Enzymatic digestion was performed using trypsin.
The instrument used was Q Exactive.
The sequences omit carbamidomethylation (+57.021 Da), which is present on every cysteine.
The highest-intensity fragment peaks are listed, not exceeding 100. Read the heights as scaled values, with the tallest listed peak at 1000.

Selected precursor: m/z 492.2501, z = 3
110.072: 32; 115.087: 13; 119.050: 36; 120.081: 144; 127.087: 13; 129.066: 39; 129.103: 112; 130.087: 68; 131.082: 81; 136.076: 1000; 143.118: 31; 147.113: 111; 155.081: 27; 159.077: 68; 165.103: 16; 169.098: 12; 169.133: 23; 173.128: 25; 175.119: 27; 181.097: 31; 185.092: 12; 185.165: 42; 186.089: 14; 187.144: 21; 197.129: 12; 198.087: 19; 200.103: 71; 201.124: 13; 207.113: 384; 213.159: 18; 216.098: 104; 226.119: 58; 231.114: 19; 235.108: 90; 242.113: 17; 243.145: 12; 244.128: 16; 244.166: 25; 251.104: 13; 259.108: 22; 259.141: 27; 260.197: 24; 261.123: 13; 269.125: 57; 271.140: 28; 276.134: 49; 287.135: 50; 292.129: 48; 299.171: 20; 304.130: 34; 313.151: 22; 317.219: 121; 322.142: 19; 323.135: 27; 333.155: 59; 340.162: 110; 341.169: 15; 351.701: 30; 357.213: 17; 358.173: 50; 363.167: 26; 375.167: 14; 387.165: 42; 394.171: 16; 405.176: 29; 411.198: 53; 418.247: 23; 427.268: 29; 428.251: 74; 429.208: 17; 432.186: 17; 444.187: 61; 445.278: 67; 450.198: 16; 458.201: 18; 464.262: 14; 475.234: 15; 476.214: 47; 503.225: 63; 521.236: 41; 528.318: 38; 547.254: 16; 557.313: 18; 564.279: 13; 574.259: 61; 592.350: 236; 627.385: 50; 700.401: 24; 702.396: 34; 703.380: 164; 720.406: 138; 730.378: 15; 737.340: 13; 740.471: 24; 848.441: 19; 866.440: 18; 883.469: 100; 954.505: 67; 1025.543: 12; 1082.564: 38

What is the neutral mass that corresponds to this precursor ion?
Neutral mass = 3 × (m/z − 1.00728) = 1473.728 Da.

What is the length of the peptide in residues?
Peptide length = 14 residues.

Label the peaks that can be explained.
m/z 136.076: imm Y
m/z 207.113: a2+
m/z 592.350: y5+
m/z 703.380: y6-NH3+
m/z 120.081: imm F
m/z 720.406: y6+
m/z 317.219: y3+
m/z 129.103: y1-H2O+
m/z 147.113: y1+
m/z 216.098: int(SAG)
m/z 883.469: y7+
m/z 235.108: b2+
m/z 131.082: int(SA-CO)
m/z 428.251: y4-NH3+
m/z 200.103: int(AGA)
m/z 159.077: int(SA)
m/z 130.087: y1-NH3+
m/z 954.505: y8+
m/z 445.278: y4+
m/z 503.225: b6-H2O+
m/z 574.259: b7-H2O+
m/z 333.155: int(FQG)
m/z 287.135: int(SAGA)
m/z 276.134: int(QF)
m/z 292.129: int(YQ)
m/z 521.236: b6+
m/z 129.066: int(AG)
m/z 1082.564: y10+
m/z 304.130: b3-H2O+
m/z 427.268: y4-H2O+
m/z 271.140: int(AGAA)
m/z 363.167: int(AYQ)
m/z 260.197: y2+
m/z 299.171: int(QGL)
m/z 198.087: int(SAG-H2O)
m/z 322.142: b3+
m/z 866.440: y7-NH3+
m/z 432.186: b5-H2O+
m/z 450.198: b5+
m/z 186.089: int(QG)
m/z 375.167: b4-H2O+
m/z 251.104: int(YS)
m/z 1025.543: y9+

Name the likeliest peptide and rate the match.
#1 AYSAGAAYQFQGLK (prob. 0.99)

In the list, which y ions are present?
y1, y2, y3, y4, y5, y6, y7, y8, y9 and y10.

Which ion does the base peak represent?
Ion: imm Y. m/z: 136.076. Corresponds to the immonium ion of tyrosine.

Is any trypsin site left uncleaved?
No site was missed.